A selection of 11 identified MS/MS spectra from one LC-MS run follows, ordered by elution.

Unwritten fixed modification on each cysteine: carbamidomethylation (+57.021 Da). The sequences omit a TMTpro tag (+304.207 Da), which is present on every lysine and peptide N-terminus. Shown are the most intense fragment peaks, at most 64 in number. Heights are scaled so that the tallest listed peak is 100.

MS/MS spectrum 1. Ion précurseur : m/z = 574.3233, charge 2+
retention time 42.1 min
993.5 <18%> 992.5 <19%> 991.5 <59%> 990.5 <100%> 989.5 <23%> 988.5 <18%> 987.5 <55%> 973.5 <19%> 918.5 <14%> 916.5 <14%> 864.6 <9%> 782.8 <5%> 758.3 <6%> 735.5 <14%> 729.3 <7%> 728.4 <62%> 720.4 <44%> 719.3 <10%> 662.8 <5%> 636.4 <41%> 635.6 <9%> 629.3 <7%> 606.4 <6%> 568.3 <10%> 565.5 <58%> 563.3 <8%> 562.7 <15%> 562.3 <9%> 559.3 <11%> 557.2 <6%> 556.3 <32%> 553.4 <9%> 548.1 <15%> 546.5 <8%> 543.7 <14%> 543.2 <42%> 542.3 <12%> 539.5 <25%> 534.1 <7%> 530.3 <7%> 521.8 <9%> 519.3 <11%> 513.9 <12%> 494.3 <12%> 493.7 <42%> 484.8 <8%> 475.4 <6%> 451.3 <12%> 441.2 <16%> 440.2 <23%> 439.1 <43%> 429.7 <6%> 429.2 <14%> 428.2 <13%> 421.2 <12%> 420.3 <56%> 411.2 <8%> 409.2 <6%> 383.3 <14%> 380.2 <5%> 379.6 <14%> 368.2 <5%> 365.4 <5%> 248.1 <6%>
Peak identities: y4-NH3 (411.2); b1 (420.3); b1 M+1 (421.2); y4 (428.2); b2 (519.3); y5 (542.3); precursor-H2O 2+ (565.5); b3 (606.4); y6 (629.3); b4 (720.4); y7 (728.4); y7 M+1 (729.3); b6 (916.5); b7 (973.5)
Best match: DVSNPVGR - 0.99
Mods: only the fixed ones | Monoisotopic mass: 1146.6318 Da | Mass error: +0.2 ppm | Share of listed intensity explained: 27% | Protein: Cytosine deaminase (KY5_4767c, A0A291QEC5) | Residues: 305-312 | Organism: Streptomyces formicae

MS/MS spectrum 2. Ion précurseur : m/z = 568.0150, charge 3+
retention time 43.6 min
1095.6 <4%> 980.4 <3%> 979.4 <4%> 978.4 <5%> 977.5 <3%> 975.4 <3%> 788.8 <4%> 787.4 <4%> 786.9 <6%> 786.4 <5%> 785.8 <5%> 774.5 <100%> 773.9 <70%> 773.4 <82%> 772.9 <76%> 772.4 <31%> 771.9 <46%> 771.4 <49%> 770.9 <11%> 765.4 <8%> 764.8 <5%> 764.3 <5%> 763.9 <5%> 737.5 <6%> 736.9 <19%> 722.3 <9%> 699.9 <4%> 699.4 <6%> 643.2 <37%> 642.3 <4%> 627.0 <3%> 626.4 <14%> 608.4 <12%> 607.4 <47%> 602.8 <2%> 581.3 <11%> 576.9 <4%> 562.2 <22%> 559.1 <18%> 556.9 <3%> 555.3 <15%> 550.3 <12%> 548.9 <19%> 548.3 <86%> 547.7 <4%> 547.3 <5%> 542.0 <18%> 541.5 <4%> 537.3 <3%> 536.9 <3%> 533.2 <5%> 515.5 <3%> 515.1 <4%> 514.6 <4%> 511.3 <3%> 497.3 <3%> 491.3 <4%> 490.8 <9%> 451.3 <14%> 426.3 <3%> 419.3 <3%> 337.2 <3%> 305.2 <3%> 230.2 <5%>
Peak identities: b1 (419.3); y1 (451.3); b3 2+ (490.8); b4 2+ (548.3); y2 (550.3); precursor-H2O 3+ (562.2); b5 2+ (576.9); y3 (607.4); y3 M+1 (608.4); b6 2+ (626.4); y6 2+ (642.3); y4 (722.3); b4 (1095.6)
Best match: NKEDGVK - 0.99
Mods: only the fixed ones | Monoisotopic mass: 1701.0243 Da | Mass error: -0.6 ppm | Share of listed intensity explained: 24% | Protein: Citrate synthase (KY5_2891c, A0A291Q874) | Residues: 298-304 | Organism: Streptomyces formicae

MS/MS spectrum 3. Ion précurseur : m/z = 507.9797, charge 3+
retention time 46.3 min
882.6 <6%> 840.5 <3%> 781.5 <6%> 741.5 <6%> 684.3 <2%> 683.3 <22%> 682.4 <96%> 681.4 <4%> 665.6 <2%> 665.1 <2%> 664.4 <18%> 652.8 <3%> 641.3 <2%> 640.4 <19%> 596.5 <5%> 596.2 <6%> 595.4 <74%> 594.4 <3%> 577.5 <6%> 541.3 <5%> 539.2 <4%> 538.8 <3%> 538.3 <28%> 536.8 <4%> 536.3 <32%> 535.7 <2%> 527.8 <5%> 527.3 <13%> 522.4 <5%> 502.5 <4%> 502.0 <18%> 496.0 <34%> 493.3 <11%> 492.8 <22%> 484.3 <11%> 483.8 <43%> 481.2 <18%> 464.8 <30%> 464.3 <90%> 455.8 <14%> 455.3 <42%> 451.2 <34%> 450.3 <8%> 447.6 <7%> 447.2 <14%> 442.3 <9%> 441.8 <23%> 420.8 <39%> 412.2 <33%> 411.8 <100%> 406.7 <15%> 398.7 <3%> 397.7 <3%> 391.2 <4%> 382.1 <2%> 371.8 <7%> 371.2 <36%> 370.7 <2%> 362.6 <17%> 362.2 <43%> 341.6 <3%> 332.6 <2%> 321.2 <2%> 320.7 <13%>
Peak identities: b3 2+ (320.7); b4-H2O 2+ (362.2); b4 2+ (371.2); y5 2+ (391.2); b5-H2O 2+ (411.8); b5 2+ (420.8); y6 2+ (441.8); b1 (442.3); y1 (451.2); b6-H2O 2+ (455.3); b6 2+ (464.3); b7-H2O 2+ (483.8); b7 2+ (492.8); precursor-H2O 3+ (502.0); b8-H2O 2+ (527.3); b8 2+ (536.3); y2 (538.3); b2 (541.3); y3 (595.4); b3 (640.4); b3 M+1 (641.3); y4 (682.4); y4 M+1 (683.3); b4 (741.5); y5 (781.5); b5 (840.5); y6 (882.6)
Best match: HVVTVSGSK - 0.99
Mods: only the fixed ones | Monoisotopic mass: 1520.9172 Da | Mass error: +0.1 ppm | Share of listed intensity explained: 73% | Protein: Sensory transduction protein RegX3 (KY5_3736c, A0A291QBA7) | Residues: 142-150 | Organism: Streptomyces formicae

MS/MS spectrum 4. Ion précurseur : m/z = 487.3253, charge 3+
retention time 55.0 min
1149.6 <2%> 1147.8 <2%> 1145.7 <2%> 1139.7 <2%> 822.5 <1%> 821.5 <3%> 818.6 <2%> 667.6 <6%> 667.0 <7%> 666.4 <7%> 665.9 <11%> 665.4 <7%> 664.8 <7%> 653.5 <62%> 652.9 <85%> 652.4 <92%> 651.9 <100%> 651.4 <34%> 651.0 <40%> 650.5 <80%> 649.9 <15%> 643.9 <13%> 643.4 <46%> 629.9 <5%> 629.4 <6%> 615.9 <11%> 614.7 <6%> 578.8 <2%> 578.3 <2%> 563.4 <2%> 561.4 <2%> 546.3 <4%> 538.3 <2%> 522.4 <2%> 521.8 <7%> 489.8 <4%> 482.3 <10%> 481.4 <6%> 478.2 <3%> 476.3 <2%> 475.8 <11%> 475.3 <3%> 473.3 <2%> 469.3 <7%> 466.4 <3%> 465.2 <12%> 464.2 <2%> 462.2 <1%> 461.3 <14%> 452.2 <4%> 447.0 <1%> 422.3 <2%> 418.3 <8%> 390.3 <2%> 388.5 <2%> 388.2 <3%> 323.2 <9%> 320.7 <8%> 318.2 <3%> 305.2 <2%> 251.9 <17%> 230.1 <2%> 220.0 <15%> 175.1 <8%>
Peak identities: y1 (175.1); b1 (418.3); y4-NH3 (465.2); y4-NH3 M+1 (466.4); b2 (475.3); y4 (482.3); b4 2+ (489.8); y7 2+ (521.8); b5 2+ (538.3); b3 (546.3); b7 2+ (643.4)
Best match: LGAKPPLR - 0.90
Mods: only the fixed ones | Monoisotopic mass: 1458.9532 Da | Mass error: +0.6 ppm | Share of listed intensity explained: 13% | Protein: Protein translocase subunit SecD (secD, A0A291Q484) | Residues: 565-572 | Organism: Streptomyces formicae

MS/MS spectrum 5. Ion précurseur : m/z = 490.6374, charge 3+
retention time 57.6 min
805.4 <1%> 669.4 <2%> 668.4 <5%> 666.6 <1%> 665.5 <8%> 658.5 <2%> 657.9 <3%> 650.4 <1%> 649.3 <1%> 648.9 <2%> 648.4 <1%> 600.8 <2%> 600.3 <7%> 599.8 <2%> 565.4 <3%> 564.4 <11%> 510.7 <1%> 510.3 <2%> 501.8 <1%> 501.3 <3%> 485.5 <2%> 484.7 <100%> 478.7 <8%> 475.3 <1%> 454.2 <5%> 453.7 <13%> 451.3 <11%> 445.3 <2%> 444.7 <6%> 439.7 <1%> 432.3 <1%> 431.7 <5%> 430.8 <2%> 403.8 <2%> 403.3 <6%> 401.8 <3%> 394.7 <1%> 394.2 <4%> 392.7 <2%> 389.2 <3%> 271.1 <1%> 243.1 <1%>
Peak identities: b4-H2O 2+ (394.2); y4 2+ (401.8); b4 2+ (403.3); y1 (451.3); b5 2+ (453.7); precursor-H2O 3+ (484.7); y2 (564.4); y2 M+1 (565.4); y3 (665.5); y3 M+1 (666.6); b3 (668.4); b3 M+1 (669.4)
Best match: YLSHTLK - 0.99
Mods: only the fixed ones | Monoisotopic mass: 1468.8899 Da | Mass error: +0.3 ppm | Share of listed intensity explained: 70% | Protein: Uncharacterized protein (KY5_4213, A0A291QBZ8) | Residues: 71-77 | Organism: Streptomyces formicae

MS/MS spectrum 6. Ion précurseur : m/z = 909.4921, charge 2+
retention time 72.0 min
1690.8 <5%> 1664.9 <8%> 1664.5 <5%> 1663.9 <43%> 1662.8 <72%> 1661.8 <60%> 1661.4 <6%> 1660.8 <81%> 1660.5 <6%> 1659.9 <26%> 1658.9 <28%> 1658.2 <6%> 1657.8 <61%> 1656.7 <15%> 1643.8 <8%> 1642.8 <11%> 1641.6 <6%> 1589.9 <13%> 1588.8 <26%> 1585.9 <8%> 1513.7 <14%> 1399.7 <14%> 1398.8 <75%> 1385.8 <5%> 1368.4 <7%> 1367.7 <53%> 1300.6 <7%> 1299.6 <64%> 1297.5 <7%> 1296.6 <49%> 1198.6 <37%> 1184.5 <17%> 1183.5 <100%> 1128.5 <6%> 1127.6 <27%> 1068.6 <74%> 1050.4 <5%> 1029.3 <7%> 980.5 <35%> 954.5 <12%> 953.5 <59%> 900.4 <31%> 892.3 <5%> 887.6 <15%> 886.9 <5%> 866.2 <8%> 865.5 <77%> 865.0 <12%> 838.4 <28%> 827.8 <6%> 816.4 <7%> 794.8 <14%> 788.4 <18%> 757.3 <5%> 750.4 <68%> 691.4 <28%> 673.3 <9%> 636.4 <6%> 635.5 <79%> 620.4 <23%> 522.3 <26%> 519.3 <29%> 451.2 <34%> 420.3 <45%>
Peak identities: b1 (420.3); y1 (451.2); b2 (519.3); y2 (522.3); b3 (620.4); y3 (635.5); y3 M+1 (636.4); b4-H2O (673.3); b4 (691.4); y4 (750.4); b5 (838.4); y5 (865.5); precursor-H2O 2+ (900.4); b6 (953.5); b6 M+1 (954.5); y6 (980.5); b7-H2O (1050.4); b7 (1068.6); y7 (1127.6); y7 M+1 (1128.5); b8 (1183.5); b8 M+1 (1184.5); y8 (1198.6); b9 (1296.6); b9 M+1 (1297.5); y9 (1299.6); y9 M+1 (1300.6); b10 (1367.7); y10 (1398.8); y10 M+1 (1399.7)
Best match: DVTAFDDDLAK - 0.99
Mods: only the fixed ones | Monoisotopic mass: 1816.9704 Da | Mass error: -0.4 ppm | Share of listed intensity explained: 64% | Protein: Peptide deformylase (def, A0A291QFZ6) | Residues: 58-68 | Organism: Streptomyces formicae

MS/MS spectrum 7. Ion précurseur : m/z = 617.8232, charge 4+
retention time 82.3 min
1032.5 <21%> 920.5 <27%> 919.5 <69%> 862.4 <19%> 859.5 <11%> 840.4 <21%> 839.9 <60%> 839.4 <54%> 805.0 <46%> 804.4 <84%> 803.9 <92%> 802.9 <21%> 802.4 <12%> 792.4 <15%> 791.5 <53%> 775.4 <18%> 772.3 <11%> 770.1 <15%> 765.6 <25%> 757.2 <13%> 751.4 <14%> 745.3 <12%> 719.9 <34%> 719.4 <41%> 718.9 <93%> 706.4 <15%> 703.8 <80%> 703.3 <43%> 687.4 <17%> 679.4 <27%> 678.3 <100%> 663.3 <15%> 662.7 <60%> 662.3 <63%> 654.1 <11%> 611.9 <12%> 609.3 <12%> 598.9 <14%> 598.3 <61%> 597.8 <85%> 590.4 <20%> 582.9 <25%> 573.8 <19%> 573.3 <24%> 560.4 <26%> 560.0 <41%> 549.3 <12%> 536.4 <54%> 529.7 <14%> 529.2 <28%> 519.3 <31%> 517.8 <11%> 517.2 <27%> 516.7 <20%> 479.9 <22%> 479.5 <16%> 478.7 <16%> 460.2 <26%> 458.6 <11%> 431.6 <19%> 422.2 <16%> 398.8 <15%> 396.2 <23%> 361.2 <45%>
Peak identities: y3 (361.2); y9 2+ (529.2); y14 3+ (536.4); b2 (549.3); y15 3+ (560.0); y10 2+ (598.3); y11 2+ (662.3); b3 (678.3); b3 M+1 (679.4); b10 2+ (706.4); y12 2+ (718.9); b11 2+ (757.2); y13 2+ (775.4); b4 (791.5); b4 M+1 (792.4); y14 2+ (803.9); y15 2+ (839.9); b5 (862.4); b6 (919.5); b6 M+1 (920.5); b7 (1032.5)
Best match: EDELAGLLEHTIPNRDGER - 0.99
Mods: only the fixed ones | Monoisotopic mass: 2467.2628 Da | Mass error: +0.4 ppm | Share of listed intensity explained: 45% | Protein: DNA-directed RNA polymerase subunit beta (rpoB, A0A291QE99) | Residues: 967-985 | Organism: Streptomyces formicae

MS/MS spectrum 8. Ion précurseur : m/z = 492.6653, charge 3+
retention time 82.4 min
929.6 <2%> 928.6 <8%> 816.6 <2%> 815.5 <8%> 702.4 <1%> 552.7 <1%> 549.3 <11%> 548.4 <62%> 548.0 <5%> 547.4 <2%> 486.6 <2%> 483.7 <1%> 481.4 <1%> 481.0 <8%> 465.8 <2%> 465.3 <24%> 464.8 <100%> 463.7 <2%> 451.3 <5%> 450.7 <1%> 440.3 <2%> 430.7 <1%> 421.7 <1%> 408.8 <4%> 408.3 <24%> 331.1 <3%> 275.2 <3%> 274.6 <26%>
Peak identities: y2 2+ (274.6); y3 2+ (331.1); b5 2+ (408.3); y1 (451.3); b6 2+ (464.8); precursor-H2O 3+ (486.6); y2 (548.4); y2 M+1 (549.3); b4 (702.4); b5 (815.5); b5 M+1 (816.6); b6 (928.6); b6 M+1 (929.6)
Best match: VIGQLLPK - 0.99
Mods: only the fixed ones | Monoisotopic mass: 1474.9732 Da | Mass error: +0.6 ppm | Share of listed intensity explained: 81% | Protein: assimilatory sulfite reductase (ferredoxin) (KY5_2545, A0A291Q7V3) | Residues: 474-481 | Organism: Streptomyces formicae

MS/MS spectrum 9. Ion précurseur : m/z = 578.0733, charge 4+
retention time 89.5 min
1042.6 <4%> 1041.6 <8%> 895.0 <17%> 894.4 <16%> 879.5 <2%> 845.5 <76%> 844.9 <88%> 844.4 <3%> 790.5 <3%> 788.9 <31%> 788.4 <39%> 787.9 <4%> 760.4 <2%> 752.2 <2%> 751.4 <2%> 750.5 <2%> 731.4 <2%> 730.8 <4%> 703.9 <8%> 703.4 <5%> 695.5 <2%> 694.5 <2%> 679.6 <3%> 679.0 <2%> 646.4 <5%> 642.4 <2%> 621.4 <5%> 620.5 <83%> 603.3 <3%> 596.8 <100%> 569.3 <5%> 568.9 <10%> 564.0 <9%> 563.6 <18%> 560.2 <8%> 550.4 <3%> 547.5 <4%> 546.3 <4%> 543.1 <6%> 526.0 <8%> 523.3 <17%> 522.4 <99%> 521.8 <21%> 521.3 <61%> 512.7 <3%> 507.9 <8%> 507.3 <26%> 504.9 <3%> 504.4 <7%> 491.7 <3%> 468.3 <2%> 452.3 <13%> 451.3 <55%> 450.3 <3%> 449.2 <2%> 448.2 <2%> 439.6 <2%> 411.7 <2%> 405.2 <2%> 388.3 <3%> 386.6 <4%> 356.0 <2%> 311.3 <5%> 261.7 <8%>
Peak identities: y2 2+ (261.7); y3 2+ (311.3); y1 (451.3); y1 M+1 (452.3); y2-H2O (504.4); y2 (522.4); y2 M+1 (523.3); y3-H2O (603.3); b11 2+ (730.8); b12 2+ (788.4); b13 2+ (844.9); b14 2+ (894.4)
Best match: WFGGMVGNHVADLVAK - 0.99
Mods: only the fixed ones | Monoisotopic mass: 2308.2647 Da | Mass error: -0.3 ppm | Share of listed intensity explained: 37% | Protein: N5,N10-methylenetetrahydromethanopterin reductase-related protein (KY5_6757, A0A291QK15) | Residues: 222-237 | Organism: Streptomyces formicae

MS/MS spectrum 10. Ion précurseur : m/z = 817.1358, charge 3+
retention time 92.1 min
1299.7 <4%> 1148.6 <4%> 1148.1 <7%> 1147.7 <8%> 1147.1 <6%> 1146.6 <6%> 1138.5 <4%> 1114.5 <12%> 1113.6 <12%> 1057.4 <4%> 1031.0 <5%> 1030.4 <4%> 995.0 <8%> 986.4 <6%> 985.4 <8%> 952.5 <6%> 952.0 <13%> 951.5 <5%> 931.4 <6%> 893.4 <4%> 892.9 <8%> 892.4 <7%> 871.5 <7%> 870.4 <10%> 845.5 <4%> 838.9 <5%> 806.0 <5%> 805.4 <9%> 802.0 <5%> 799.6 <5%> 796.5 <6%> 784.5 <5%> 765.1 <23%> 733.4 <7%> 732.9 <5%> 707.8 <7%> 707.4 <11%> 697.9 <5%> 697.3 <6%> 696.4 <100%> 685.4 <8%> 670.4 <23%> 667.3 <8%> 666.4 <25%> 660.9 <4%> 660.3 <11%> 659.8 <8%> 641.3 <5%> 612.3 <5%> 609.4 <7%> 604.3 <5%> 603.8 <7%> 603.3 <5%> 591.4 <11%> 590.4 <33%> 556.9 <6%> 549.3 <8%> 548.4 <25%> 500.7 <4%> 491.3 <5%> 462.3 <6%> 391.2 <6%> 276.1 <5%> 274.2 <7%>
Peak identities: y2 (548.4); y2 M+1 (549.3); b3 (604.3); y9 2+ (660.3); b11 2+ (666.4); y3 (685.4); b12-H2O 2+ (707.4); y4 (784.5); b6 (845.5); y5 (931.4); b16 2+ (952.0)
Best match: LADAGLATIEATSFVHPK - 0.90
Mods: only the fixed ones | Monoisotopic mass: 2448.3874 Da | Mass error: -0.7 ppm | Share of listed intensity explained: 20% | Protein: Hydroxymethylglutaryl-CoA lyase (KY5_2918, A0A291Q8T9) | Residues: 49-66 | Organism: Streptomyces formicae

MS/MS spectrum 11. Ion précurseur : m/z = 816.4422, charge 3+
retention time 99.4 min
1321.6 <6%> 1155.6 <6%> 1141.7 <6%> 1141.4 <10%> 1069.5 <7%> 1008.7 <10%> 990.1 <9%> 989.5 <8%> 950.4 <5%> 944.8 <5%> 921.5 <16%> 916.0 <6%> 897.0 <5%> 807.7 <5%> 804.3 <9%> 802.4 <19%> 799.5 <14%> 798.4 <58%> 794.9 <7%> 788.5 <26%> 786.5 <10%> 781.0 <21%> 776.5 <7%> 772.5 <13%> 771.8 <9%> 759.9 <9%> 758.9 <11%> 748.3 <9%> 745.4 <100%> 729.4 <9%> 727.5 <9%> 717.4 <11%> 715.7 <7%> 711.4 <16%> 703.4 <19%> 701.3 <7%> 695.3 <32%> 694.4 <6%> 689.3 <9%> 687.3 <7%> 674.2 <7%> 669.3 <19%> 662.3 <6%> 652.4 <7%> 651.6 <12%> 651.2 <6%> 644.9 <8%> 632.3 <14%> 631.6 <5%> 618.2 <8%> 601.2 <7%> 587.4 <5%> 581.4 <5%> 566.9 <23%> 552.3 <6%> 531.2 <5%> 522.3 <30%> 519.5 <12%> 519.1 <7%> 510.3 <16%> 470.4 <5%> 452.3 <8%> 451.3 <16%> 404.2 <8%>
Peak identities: y5 (531.2); y6 (618.2); b11-H2O 2+ (644.9); y7 (689.3); b13 2+ (758.9); y11 (1141.7)
Best match: AVAAAEMAISSPLLEASIDGAR - 0.90
Mods: only the fixed ones | Monoisotopic mass: 2446.3062 Da | Mass error: -0.6 ppm | Share of listed intensity explained: 6% | Protein: Cell division protein FtsZ (ftsZ, A0A291Q5K3) | Residues: 234-255 | Organism: Streptomyces formicae

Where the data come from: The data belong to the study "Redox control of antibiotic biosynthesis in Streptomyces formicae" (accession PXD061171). Sample origin: Streptomyces formicae. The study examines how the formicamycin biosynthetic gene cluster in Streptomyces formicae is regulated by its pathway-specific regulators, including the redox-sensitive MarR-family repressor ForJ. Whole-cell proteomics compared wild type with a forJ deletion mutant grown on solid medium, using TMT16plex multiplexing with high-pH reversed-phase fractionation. Biomass from SFM agar (5 days, cellophane) lysed in SDS, chloroform/methanol precipitation, trypsin digestion in SDC, TMT16plex labelling, pooled, high-pH reversed-phase fractionation, LC-MS/MS on Orbitrap Eclipse. Recorded for this sample: material: whole-cell biomass; medium: SFM agar; time: 5 days growth. The digest was prepared with trypsin. Instrument = Orbitrap Eclipse; fragmentation = CID. Expect fragment mass errors of up to 0.5 m/z.